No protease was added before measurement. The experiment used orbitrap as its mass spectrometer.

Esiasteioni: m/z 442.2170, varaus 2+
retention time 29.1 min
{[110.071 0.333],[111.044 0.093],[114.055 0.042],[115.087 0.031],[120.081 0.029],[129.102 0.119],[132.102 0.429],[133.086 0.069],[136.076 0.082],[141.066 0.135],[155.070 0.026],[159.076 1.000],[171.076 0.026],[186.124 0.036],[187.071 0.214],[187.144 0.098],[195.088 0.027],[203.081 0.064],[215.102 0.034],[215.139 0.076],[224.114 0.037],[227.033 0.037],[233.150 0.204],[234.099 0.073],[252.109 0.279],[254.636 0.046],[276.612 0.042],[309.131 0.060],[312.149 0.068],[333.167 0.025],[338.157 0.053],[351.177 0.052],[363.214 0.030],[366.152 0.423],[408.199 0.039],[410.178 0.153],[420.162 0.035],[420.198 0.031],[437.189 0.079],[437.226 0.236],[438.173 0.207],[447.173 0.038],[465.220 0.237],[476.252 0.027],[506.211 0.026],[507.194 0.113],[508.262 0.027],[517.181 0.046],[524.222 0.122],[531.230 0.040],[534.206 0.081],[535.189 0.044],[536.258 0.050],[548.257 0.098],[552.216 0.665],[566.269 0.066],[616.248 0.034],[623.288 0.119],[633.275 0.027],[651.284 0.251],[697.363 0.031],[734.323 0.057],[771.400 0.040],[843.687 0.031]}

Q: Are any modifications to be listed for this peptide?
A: None.

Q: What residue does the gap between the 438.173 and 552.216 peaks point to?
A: The distance between the peaks is 114.043, which fits the residue mass of asparagine (N), 114.043.

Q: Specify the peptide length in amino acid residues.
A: Peptide length = 9 residues.

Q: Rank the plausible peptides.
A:
- DAGGHNVTI (0.99)

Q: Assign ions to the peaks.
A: 110.071 -> immonium H, 132.102 -> y1, 159.076 -> a2, 187.071 -> b2, 195.088 -> int GH, 215.139 -> y2-H2O, 224.114 -> int HN-CO, 233.150 -> y2, 252.109 -> int HN, 276.612 -> b6(2+), 309.131 -> int GHN, 351.177 -> int HNV, 366.152 -> int GGHN, 408.199 -> int GHNV, 410.178 -> a5, 420.162 -> b5-H2O, 438.173 -> b5, 524.222 -> a6, 534.206 -> b6-H2O, 535.189 -> b6-NH3, 552.216 -> b6, 623.288 -> a7, 633.275 -> b7-H2O, 651.284 -> b7, 697.363 -> y7, 734.323 -> b8-H2O

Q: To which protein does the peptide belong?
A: 26S proteasome non-ATPase regulatory subunit 1 (PSMD1, Q99460), residues 738 to 746.

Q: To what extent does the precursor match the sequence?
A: Taking 442.2170 as the calculated m/z, the error equals -0.1 ppm.